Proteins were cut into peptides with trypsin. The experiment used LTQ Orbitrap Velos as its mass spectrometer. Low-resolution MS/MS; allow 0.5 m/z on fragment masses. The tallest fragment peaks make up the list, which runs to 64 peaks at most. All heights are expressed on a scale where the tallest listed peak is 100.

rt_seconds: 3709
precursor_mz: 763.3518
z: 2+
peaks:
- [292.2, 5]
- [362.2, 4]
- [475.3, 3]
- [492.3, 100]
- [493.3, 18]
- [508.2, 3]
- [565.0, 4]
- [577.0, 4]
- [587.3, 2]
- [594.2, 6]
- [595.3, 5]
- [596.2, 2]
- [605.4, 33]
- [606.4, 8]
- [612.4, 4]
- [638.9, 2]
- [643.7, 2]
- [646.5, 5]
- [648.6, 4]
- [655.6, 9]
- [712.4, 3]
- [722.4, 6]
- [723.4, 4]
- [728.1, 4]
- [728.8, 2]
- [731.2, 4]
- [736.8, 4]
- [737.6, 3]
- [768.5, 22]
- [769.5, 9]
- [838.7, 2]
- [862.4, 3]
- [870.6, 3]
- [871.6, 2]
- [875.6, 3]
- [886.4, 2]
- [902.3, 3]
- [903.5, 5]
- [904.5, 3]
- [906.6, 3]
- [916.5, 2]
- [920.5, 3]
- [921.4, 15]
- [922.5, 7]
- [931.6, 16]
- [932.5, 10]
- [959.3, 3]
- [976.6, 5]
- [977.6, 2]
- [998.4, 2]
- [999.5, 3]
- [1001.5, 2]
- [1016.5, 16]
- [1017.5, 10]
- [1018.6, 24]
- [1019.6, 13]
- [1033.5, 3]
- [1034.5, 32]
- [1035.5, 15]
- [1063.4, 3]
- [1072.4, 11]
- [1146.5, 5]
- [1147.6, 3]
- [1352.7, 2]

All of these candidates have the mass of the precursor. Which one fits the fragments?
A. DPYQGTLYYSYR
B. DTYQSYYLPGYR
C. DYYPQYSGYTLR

DTYQSYYLPGYR (B). Compare the matched b and y ions: 0 for A, 11 for B and 0 for C.

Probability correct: 0.99
Interpreted peaks: 362.2 b(3)-H2O, 475.3 y(4)-NH3, 492.3 y(4), 493.3 y(4) isotope, 508.2 b(4), 587.3 y(5)-H2O, 595.3 b(5), 596.2 b(5) isotope, 605.4 y(5), 606.4 y(5) isotope, 655.6 y(10)^2, 768.5 y(6), 769.5 y(6) isotope, 903.5 b(7)-H2O, 921.4 b(7), 922.5 b(7) isotope, 931.6 y(7), 932.5 y(7) isotope, 1001.5 y(8)-NH3, 1016.5 b(8)-H2O, 1018.6 y(8), 1019.6 y(8) isotope, 1034.5 b(8), 1035.5 b(8) isotope, 1146.5 y(9), 1147.6 y(9) isotope